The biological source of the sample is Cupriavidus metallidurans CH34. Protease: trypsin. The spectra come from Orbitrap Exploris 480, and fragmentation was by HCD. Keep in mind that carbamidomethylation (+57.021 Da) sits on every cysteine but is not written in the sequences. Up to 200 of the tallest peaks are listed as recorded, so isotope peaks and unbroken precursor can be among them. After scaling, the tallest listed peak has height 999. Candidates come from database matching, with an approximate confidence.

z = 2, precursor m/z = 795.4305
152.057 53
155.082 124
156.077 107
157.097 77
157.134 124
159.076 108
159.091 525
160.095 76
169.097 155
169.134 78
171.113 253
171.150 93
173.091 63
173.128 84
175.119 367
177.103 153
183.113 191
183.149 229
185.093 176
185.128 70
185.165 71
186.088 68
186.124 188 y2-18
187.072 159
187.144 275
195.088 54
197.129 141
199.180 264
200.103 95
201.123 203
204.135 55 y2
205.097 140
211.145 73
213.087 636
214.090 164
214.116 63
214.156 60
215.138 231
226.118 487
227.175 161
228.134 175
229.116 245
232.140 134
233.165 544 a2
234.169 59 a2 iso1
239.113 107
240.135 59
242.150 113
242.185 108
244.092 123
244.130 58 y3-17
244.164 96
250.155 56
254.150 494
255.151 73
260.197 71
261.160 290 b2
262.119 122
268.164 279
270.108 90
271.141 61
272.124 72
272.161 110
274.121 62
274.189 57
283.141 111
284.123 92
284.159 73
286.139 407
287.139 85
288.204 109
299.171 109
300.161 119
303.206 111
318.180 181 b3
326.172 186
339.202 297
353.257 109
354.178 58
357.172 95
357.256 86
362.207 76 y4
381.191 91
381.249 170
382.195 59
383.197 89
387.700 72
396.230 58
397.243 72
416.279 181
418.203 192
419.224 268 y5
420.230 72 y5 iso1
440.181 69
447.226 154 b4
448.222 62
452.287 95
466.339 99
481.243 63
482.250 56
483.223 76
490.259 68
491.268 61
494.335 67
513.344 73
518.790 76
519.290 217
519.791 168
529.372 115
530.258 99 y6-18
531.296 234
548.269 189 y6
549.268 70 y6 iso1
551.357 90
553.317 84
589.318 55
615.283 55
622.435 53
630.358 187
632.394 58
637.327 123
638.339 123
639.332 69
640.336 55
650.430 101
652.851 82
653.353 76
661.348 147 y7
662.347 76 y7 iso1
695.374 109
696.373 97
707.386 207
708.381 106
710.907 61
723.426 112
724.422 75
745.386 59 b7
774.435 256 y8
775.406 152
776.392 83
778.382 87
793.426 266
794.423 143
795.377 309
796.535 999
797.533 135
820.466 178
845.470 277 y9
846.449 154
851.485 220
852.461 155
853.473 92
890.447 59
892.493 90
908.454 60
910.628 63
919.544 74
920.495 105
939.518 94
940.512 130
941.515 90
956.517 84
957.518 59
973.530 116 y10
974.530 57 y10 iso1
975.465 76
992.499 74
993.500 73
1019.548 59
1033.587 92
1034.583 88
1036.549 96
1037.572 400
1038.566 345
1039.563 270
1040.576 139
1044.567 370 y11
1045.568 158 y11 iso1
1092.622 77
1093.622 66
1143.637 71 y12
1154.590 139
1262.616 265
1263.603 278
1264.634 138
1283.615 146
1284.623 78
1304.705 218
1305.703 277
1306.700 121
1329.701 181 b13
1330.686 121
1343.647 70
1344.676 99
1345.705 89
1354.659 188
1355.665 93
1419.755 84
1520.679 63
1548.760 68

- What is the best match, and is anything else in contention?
  FLGEVAQALIEGTGGK [almost certain, 99%]

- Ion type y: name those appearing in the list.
  y2, y4, y5, y6, y7, y8, y9, y10, y11 and y12.

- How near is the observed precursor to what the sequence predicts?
  Compared with the calculated m/z (795.4303), the error amounts to +0.2 ppm.